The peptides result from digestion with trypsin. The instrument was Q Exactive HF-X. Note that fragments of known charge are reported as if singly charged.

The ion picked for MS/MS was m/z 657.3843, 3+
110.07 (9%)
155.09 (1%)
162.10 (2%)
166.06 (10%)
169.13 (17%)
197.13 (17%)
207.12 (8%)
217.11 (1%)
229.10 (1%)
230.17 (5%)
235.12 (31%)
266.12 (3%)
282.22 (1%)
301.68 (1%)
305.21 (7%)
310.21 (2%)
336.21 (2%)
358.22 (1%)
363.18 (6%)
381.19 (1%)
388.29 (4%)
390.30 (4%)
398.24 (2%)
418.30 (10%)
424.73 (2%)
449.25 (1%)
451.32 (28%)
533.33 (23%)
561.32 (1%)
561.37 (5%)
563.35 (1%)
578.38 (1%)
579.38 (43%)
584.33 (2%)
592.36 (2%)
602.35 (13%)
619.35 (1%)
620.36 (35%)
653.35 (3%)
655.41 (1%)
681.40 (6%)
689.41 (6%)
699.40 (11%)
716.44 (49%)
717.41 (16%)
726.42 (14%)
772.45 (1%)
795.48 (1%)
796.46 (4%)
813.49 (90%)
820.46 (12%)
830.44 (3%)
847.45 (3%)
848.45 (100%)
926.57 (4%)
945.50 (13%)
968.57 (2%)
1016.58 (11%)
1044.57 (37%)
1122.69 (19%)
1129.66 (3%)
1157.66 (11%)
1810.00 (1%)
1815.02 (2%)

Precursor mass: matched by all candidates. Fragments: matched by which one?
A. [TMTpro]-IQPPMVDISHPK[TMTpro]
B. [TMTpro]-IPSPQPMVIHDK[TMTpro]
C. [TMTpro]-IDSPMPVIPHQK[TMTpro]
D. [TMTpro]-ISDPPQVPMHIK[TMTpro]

[TMTpro]-IDSPMPVIPHQK[TMTpro], choice C.

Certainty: 99%
Ions assigned:
ion	m/z
b5	848.45
y4	813.49
y3	716.44
y2	579.38
b7	1044.57
b3	620.36
internal-PH	235.12
y1	451.32
b2	533.33
y7	1122.69
internal-PV	197.13
internal-PV-CO	169.13
b4	717.41
b3-H2O	602.35
b6	945.50
a5	820.46
b4-H2O	699.40
a7	1016.58
b8	1157.66
b1	418.30
Imm-H	110.07
internal-PH-CO	207.12
tag ion	305.21
a4	689.41
internal-PHQ	363.18
y2-H2O	561.37
y5	926.57
y4-NH3	796.46
a1	390.30
internal-HQ	266.12
a8	1129.66
b5-H2O	830.44
internal-PVI	310.21
a3	592.36
y4-H2O	795.48
internal-PM	229.10